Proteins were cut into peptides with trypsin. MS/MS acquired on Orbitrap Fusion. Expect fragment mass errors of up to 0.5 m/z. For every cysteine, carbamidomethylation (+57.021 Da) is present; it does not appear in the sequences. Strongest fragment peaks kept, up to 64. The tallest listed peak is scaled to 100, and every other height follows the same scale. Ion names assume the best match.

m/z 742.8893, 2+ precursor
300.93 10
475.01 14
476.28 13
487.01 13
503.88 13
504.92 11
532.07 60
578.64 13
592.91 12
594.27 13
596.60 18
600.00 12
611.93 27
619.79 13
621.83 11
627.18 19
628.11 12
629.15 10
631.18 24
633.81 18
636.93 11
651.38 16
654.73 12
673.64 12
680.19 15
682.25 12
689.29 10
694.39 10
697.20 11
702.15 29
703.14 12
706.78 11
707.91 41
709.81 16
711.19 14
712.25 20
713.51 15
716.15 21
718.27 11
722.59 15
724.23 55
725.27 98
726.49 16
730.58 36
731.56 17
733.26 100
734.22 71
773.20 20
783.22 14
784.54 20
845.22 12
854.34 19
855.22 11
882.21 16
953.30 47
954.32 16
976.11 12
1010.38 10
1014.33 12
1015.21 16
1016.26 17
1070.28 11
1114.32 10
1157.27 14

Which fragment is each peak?
475.01 y4
532.07 y5
621.83 y12^2+
631.18 y6
702.15 y7
703.14 y7 isotope
712.25 b6
773.20 y8
783.22 b7
854.34 b8
855.22 b8 isotope
953.30 b9
954.32 b9 isotope
1010.38 b10
1015.21 y10
1114.32 y11

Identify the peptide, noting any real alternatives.
1) IEQVELAAVGNGER	99%

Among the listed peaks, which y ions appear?
y4, y5, y6, y7, y8, y10, y11 and y12.

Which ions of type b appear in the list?
b6, b7, b8, b9 and b10.